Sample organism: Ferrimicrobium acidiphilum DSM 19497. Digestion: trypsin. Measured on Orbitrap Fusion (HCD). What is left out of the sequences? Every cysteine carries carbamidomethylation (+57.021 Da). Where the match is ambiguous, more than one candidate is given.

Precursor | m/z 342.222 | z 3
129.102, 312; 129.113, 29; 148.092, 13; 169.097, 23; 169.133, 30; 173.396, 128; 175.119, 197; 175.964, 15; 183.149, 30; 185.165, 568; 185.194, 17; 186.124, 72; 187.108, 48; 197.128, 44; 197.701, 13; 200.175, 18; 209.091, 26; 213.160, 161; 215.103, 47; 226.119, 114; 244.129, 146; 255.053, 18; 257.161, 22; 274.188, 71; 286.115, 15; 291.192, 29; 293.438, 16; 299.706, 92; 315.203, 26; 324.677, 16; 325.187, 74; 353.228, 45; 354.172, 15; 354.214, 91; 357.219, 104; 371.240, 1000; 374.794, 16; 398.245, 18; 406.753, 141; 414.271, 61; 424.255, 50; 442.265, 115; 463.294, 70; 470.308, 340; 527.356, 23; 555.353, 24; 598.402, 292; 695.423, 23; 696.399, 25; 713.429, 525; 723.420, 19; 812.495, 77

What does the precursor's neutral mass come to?
It is 1023.644 Da, since (m/z − 1.00728) × 3 gives that value.

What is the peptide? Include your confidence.
VIVDKVPVR
Conf.: 0.99
Other contenders: n/a

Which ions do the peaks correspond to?
129.113 is imm R, 169.133 is internal VP-CO, 175.119 is y(1), 185.165 is a(2), 186.124 is y(3)(2+), 187.108 is internal VD-CO, 197.128 is internal VP, 213.160 is b(2), 215.103 is internal VD, 244.129 is internal DK, 257.161 is y(2)-NH3, 274.188 is y(2), 291.192 is y(5)-NH3(2+), 299.706 is y(5)(2+), 353.228 is y(3)-H2O, 354.214 is y(3)-NH3, 357.219 is y(6)(2+), 371.240 is y(3), 406.753 is y(7)(2+), 442.265 is internal VDKV, 463.294 is y(8)(2+), 470.308 is y(4), 527.356 is a(5), 555.353 is b(5), 598.402 is y(5), 695.423 is y(6)-H2O, 696.399 is y(6)-NH3, 713.429 is y(6), 812.495 is y(7)

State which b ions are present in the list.
b2 and b5.

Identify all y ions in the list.
y1, y2, y3, y4, y5, y6, y7 and y8.